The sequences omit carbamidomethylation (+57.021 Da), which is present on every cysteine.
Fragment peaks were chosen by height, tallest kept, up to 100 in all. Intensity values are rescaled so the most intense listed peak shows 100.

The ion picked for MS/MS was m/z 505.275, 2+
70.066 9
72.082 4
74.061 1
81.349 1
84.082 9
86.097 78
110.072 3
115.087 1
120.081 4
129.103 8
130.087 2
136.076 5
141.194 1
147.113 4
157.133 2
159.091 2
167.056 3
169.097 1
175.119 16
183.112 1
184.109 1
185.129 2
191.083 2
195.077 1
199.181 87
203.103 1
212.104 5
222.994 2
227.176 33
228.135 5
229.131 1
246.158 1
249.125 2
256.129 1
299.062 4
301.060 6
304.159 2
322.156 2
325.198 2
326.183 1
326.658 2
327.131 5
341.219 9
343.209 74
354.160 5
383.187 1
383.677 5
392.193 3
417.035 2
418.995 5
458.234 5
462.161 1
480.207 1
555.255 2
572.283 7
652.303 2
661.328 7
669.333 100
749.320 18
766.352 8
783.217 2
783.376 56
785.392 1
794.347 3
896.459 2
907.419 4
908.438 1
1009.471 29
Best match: LINPNDPAR
Posterior probability: 99%
Mods: none
Molecular formula: C43H72N14O14
Calculated mass: 1008.5352 Da
Backbone bonds with an ion: 8 of 8
Protein's organism: Verticillium dahliae
Order taken from the database: none
Identified fragments:
ion	m/z
y1 +R	175.119
y2 +A	246.158
y3 +P	343.209
y4 +D	458.234
y5 +N	572.283
y6 +P	669.333
y7 +N	783.376
y7^2+	392.193
y8 +I	896.459
b2 +LI	227.176
b3 +N	341.219
y2-17	229.131
y3-18	325.198
y3-17	326.183
y5-17	555.255
y6-17	652.303
y6-17^2+	326.658
y7-17	766.352
y7-18^2+	383.187
y7-17^2+	383.677
a2	199.181
internal PA	169.097
internal NP-28	184.109
internal NP	212.104
internal IN	228.135
internal PND	327.131
P immonium	70.066
L/I immonium	86.097

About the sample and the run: Sample organism: Verticillium dahliae JR2. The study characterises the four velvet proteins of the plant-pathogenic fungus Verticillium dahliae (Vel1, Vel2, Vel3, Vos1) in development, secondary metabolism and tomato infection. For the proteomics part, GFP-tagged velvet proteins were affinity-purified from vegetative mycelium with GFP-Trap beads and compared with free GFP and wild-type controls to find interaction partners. Sample details: strain: JR2; material: mycelium; medium: potato dextrose medium; time: 72 h growth; extract: GFP-Trap affinity pull-down. Proteins were subjected to digestion with trypsin. Spectra were acquired on Q Exactive HF. Fragment peaks have been charge-reduced to 1+ wherever their charge could be determined.